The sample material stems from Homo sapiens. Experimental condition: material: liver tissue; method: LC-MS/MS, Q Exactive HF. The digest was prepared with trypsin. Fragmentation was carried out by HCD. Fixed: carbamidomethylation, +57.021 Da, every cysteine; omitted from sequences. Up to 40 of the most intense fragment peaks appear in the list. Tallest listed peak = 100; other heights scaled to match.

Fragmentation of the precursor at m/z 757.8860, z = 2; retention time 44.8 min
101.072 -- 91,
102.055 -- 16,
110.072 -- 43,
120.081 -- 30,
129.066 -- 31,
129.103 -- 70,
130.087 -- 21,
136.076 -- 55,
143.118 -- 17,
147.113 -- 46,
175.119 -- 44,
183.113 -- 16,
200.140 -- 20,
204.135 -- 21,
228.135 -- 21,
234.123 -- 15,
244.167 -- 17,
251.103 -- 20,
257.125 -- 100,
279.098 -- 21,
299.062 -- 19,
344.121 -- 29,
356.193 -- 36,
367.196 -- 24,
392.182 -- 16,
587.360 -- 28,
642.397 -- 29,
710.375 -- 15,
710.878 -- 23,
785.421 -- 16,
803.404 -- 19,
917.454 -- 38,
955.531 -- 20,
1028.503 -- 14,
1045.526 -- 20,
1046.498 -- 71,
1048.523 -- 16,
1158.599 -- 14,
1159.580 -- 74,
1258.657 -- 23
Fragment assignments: b3 = 257.125, a2 = 101.072, y10 = 1159.580, y9 = 1046.498, y1 = 175.119, y8 = 917.454, b4 = 356.193, b2 = 129.066, y6 = 642.397, y11 = 1258.657, internal QV = 228.135, internal QV-28 = 200.140, immonium E = 102.055
Candidate: GAQVIEN(deam)CPVTGIR
Certainty: 99%
Runners-up: none
Modifications: deamidation on N7
Elemental formula: C63H107N19O22S
Explained intensity: 47%
Protein match: Sarcosine dehydrogenase, mitochondrial (SARDH, Q9UL12)
Protein positions: 228-241
Organism: Homo sapiens
Measured neutral mass: 1513.757 Da